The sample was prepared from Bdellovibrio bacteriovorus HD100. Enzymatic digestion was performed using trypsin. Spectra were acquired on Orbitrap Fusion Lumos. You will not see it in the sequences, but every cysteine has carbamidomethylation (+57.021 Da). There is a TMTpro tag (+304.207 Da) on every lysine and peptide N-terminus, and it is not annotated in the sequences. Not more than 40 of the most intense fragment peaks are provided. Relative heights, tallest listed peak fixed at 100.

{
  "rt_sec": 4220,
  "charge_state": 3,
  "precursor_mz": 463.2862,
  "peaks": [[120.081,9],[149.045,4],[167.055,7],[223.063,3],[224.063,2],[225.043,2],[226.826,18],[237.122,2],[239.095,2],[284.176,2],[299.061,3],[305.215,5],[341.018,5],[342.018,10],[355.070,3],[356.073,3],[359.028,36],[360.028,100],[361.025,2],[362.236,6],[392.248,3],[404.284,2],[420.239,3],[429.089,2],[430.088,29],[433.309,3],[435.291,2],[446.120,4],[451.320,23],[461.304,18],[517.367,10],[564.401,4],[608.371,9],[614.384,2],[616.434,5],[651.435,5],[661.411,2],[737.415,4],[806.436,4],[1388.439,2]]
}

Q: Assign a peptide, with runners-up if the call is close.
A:
1. GVFESLK, probability 99%

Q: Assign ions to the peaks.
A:
y1: 451.32
y2: 564.40
y3: 651.44
b1: 362.24
b2: 461.30
b3: 608.37
b4: 737.42
b5-H2O: 806.44
a2: 433.31
imm(F): 120.08
tag ion: 305.22